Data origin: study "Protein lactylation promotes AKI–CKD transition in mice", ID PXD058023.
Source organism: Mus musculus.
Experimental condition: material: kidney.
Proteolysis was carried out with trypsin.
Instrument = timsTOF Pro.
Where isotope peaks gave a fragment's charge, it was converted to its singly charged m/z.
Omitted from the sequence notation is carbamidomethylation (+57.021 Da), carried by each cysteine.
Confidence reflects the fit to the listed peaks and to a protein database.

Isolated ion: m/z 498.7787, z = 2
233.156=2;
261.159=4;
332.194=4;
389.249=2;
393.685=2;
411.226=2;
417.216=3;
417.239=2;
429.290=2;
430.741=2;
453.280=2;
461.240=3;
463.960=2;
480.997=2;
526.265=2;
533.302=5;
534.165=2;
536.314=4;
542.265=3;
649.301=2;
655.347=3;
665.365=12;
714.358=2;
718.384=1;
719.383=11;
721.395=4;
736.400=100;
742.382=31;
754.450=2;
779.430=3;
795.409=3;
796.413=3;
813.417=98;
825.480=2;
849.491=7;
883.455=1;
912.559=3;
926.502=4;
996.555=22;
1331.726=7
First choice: FIAEFK(+86.04)R (very likely)
Modifications: hydroxyisobutyrylation on K6 | Elemental formula: C48H73N11O12 | Error: -1.2 ppm | Backbone bonds with an ion: 5 of 6
Matched peaks: 736.400: y5, 996.555: precursor, 665.365: y4, 719.383: y5-NH3, 849.491: y6, 536.314: y3, 332.194: b3, 261.159: b2, 461.240: b4, 389.249: y2, 718.384: y5-H2O